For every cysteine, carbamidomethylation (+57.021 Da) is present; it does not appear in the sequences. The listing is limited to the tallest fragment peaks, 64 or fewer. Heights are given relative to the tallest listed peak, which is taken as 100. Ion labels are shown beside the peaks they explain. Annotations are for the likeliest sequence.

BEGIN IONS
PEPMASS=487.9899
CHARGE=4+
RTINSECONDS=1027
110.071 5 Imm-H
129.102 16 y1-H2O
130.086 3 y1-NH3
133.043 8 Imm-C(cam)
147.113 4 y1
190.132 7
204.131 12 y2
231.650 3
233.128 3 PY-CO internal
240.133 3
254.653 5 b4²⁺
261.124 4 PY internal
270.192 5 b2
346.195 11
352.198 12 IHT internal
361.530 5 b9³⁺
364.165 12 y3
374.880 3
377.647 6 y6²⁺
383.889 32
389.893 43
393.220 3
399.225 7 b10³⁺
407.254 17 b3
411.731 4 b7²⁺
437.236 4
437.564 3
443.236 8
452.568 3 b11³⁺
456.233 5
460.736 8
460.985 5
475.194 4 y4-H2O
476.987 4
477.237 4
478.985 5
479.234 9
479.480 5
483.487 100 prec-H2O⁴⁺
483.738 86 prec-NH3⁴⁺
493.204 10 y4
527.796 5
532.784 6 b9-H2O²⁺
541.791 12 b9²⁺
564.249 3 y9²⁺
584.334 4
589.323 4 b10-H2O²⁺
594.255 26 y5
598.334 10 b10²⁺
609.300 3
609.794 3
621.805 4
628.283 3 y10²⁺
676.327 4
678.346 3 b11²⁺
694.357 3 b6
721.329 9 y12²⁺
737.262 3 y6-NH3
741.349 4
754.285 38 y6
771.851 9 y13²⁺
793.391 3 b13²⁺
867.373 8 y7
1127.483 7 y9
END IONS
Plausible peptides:
- RIHTGEKPYICTECGK 99%
PTMs: only the fixed ones
Elemental formula: C82H133N25O26S2
Calculated mass: 1947.9295 Da
Explained intensity: 71%

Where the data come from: Sample details: run type: standard. Fragmentation type: HCD. Source: synthetic peptides.